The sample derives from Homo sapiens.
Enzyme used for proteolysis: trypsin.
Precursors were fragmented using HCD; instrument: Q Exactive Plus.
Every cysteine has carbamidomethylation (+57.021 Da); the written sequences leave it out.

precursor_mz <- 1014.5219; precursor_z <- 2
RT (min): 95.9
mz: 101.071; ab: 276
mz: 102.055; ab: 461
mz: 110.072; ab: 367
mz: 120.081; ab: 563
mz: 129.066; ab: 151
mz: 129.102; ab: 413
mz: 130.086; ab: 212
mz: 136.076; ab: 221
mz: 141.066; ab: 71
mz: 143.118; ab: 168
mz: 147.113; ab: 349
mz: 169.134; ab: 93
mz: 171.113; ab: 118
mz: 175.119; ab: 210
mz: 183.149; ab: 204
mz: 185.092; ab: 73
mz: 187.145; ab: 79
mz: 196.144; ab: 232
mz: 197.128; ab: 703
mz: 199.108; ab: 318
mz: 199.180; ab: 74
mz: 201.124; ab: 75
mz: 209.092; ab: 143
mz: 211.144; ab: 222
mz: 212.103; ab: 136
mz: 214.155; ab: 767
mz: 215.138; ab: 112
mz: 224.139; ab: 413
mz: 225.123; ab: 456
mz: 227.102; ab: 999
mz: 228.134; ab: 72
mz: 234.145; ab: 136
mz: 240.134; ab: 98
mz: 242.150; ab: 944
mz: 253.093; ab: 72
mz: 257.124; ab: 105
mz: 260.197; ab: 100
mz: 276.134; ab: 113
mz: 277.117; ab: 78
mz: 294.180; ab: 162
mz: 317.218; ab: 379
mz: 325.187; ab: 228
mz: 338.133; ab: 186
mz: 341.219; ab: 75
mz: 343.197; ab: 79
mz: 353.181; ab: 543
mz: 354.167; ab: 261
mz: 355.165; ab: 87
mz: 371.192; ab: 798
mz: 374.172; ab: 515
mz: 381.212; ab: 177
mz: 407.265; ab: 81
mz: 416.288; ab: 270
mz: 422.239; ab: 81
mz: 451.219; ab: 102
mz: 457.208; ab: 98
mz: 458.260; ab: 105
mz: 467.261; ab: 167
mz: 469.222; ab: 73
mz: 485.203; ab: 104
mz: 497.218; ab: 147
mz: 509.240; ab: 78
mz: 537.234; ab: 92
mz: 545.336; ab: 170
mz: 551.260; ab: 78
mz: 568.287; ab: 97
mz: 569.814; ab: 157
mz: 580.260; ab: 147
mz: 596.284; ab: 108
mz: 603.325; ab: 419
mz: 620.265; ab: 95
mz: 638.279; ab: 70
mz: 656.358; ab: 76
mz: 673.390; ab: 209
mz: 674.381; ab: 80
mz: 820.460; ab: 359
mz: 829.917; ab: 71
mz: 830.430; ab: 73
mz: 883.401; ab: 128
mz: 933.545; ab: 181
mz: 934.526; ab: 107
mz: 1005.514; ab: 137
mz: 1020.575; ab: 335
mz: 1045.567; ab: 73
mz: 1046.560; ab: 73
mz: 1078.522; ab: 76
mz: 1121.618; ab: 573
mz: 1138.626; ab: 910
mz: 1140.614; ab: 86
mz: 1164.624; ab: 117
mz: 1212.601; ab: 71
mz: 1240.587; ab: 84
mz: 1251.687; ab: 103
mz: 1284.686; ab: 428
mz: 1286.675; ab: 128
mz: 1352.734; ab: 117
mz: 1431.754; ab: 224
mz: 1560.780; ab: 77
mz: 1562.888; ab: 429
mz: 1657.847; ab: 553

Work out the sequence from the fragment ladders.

Converting the precursor at m/z 1014.5219 (2+) to neutral mass gives 2027.029 Da.

y series (read from the C-terminus; start 19.018, water plus a proton):
y1 147.113: +128.095 = K
y2 260.197: +113.084 = L/I
y3 317.218: +57.021 = G
y4 416.288: +99.070 = V
y5 545.336: +129.048 = E
y6 673.390: +128.054 = Q
y7 820.460: +147.070 = F
y8 933.545: +113.085 = L/I
y9 1020.575: +87.030 = S
y10 1121.618: +101.043 = T
y11 1284.686: +163.068 = Y
y12 1431.754: +147.068 = F
y13 1560.780: +129.026 = E
y14 1657.847: +97.067 = P
Remainder from the last y ion to MH+: 370.19 = an unread stretch

b ions: N-terminus first, starting mass one proton (1.007):
b2 242.150: +241.143 = a gap that fits L/I + Q (order open)
b3 371.192: +129.042 = E

These singly charged ions give only part of the sequence: [241.143]EPEFYTSLFQEVGLK. L = Leu or Ile.

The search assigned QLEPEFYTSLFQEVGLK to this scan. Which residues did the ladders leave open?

241.143 = QL (calculated 241.143)
The whole peptide comes to 2027.025 Da, against 2027.029 measured.

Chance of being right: 0.99
Matched peaks:
  227.102 int EP
  242.150 b2
  371.192 b3
  214.155 a2
  1121.618 y10
  120.081 Imm-F
  1657.847 y14
  353.181 b3-H2O
  374.172 int PEF
  102.055 Imm-E
  225.123 b2-NH3
  1284.686 y11
  129.102 y1-H2O
  224.139 b2-H2O
  317.218 y3
  820.460 y7
  147.113 y1
  1020.575 y9
  199.108 int EP-CO
  101.071 a1
  416.288 y4
  354.167 b3-NH3
  1431.754 y12
  136.076 Imm-Y
  130.086 y1-NH3
  673.390 y6
  933.545 y8
  545.336 y5
  143.118 int GL-CO
  580.260 b5-NH3
  209.092 int EP-H2O
  1005.514 parent-H2O(2+)
  171.113 int GL
  276.134 int FQ
  451.219 b4-NH3
  260.197 y2
  537.234 int PEFY
  343.197 a3
  277.117 int EF
  1560.780 y13
  656.358 y6-NH3
  201.124 int SL
  638.279 int PEFYT